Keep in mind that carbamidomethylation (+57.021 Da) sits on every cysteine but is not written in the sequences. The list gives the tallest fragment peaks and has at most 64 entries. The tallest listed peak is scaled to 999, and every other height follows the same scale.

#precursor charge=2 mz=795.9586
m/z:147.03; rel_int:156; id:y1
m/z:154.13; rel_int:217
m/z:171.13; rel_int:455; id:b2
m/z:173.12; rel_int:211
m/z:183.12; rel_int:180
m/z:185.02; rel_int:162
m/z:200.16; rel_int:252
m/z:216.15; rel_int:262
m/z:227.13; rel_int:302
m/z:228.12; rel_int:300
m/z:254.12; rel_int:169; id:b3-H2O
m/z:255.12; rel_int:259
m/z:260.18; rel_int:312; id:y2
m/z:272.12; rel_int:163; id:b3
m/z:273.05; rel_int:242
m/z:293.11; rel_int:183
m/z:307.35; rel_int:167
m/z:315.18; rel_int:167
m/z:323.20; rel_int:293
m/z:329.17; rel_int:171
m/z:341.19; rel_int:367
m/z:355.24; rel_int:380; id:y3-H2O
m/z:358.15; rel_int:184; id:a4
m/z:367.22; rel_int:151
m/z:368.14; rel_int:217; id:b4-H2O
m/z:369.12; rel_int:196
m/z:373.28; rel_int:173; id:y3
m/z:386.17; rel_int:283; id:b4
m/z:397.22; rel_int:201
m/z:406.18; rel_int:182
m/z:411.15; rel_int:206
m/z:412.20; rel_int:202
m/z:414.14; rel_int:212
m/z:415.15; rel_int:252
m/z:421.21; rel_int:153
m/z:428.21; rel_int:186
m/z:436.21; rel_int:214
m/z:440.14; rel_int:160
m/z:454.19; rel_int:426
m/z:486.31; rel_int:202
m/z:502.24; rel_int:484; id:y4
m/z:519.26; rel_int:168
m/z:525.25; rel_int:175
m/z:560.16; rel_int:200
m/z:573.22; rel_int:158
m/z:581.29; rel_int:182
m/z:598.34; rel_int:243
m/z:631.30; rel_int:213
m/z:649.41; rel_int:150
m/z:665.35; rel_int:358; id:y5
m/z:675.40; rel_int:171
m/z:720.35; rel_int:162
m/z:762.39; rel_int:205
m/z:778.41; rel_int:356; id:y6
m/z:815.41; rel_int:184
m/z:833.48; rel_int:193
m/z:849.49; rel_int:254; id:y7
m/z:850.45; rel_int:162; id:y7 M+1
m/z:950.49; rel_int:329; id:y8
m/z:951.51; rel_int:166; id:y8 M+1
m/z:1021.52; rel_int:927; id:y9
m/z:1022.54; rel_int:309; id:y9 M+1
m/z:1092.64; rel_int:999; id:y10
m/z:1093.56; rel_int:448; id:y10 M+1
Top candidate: IGTNLAATALYELLK, 99%
Modifications: none; Error: -0.1 ppm; Intensity explained: 45%; Cleavages seen: 13 of 14; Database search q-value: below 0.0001; Species: Trichodesmium erythraeum; Observed mass: 1589.903 Da; Order not shown by the fragments: I1-G2

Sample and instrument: Species: Trichodesmium erythraeum IMS101. Sample details: strain: IMS101. Digest: trypsin. Spectrometer: Orbitrap Fusion. The fragment scans are low resolution (about ±0.5 m/z).